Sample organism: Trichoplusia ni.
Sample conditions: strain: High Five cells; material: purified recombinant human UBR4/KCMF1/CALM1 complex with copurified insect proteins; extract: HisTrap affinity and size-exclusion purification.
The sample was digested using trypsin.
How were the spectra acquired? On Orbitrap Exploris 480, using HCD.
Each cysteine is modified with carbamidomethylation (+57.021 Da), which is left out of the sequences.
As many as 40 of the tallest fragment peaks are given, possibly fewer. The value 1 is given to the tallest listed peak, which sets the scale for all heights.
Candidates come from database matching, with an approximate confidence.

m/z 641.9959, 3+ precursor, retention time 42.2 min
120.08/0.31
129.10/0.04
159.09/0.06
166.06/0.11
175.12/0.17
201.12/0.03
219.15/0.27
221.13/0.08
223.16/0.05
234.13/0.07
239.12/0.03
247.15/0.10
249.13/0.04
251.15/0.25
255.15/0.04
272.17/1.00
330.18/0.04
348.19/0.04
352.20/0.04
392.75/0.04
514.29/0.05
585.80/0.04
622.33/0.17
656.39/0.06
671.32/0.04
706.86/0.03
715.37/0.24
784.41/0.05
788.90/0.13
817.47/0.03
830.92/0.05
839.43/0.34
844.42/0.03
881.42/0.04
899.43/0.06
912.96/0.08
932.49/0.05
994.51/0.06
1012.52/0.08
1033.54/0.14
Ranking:
1. VFTFWSENEKPEVRR	99%
Modifications: none
Monoisotopic mass: 1922.9639 Da
Cleavages seen: 9 of 14
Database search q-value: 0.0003
Protein: Sequestosome-1-like isoform X1 (LOC113496361, A0A7E5VT66)
Location: 9-23
Order taken from the database: S6-E7, N8-E9, P11-R14
Annotated peaks:
- 839.43: y13++
- 120.08: imm. F
- 219.15: a2
- 715.37: y11++
- 622.33: y10++
- 175.12: y1
- 788.90: y12++
- 247.15: b2
- 912.96: y14++
- 221.13: int FT-CO
- 159.09: imm. W
- 656.39: y5
- 514.29: y8++
- 830.92: y13-NH3++
- 330.18: b3-H2O
- 249.13: int FT
- 348.19: b3
- 392.75: y6++
- 706.86: y11-NH3++